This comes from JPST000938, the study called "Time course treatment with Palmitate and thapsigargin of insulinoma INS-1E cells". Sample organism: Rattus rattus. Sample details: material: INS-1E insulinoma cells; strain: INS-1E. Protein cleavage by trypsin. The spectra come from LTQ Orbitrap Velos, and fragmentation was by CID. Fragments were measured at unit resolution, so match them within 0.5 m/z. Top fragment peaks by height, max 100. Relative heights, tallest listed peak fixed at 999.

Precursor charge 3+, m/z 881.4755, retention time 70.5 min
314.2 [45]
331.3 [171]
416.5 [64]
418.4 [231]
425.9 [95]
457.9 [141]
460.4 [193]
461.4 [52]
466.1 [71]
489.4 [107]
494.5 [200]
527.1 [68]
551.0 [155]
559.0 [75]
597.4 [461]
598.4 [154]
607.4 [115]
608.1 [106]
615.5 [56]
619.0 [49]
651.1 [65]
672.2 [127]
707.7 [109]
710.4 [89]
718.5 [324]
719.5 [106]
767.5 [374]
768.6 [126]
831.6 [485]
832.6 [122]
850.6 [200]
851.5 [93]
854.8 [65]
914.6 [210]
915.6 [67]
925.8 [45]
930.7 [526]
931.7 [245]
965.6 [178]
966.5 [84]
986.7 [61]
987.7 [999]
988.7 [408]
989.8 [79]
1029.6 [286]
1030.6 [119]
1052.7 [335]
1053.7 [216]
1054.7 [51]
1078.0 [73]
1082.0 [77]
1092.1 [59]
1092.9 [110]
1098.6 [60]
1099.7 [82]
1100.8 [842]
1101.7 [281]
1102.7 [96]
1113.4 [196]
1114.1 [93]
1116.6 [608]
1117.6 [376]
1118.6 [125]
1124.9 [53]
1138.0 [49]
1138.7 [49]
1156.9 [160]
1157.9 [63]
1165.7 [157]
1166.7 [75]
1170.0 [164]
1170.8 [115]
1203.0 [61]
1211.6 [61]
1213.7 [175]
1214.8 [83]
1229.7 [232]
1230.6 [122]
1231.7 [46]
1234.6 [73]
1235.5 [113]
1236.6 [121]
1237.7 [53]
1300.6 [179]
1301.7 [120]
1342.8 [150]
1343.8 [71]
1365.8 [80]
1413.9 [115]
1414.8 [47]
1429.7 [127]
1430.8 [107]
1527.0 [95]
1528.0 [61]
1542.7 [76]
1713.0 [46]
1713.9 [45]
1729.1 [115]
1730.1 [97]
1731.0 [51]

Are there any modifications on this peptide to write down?
Yes: an iTRAQ 8-plex tag on the N-terminus and oxidation on M16.

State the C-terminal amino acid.
It is arginine (R).

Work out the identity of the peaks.
y3-NH3: 314.2
y3: 331.3
b1: 418.4
y8 2+: 457.9
y4: 460.4
b2: 489.4
y10 2+: 559.0
y5: 597.4
y5 iso1: 598.4
y11 2+: 615.5
y12 2+: 651.1
b11 2+: 672.2
b12 2+: 707.7
y6: 710.4
b5: 718.5
b5 iso1: 719.5
y7: 767.5
y7 iso1: 768.6
b6: 831.6
b6 iso1: 832.6
y8: 914.6
y8 iso1: 915.6
b7: 930.7
b7 iso1: 931.7
b8: 987.7
b8 iso1: 988.7
y9: 1029.6
y9 iso1: 1030.6
y10-H2O: 1098.6
b9: 1100.8
b9 iso1: 1101.7
y22 2+: 1113.4
y10: 1116.6
y10 iso1: 1117.6
b20 2+: 1156.9
y11: 1229.7
y11 iso1: 1230.6
y12: 1300.6
y12 iso1: 1301.7
b11: 1342.8
b11 iso1: 1343.8
b12: 1413.9
b12 iso1: 1414.8
y13: 1429.7
y13 iso1: 1430.8
b13: 1527.0
b13 iso1: 1528.0
y14: 1542.7
y16: 1713.0
y16 iso1: 1713.9
b15: 1729.1
b15 iso1: 1730.1

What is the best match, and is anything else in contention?
(+304.21)-LAGGDLVGLLEALSDM(+15.99)GLHEGVR, 99%

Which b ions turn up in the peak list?
b1, b2, b5, b6, b7, b8, b9, b11, b12, b13, b15 and b20.

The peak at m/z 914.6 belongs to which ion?
m/z 914.6 = y8; the last 8 residues (MGLHEGVR), charge 1+.

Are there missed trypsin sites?
Missed cleavages: none.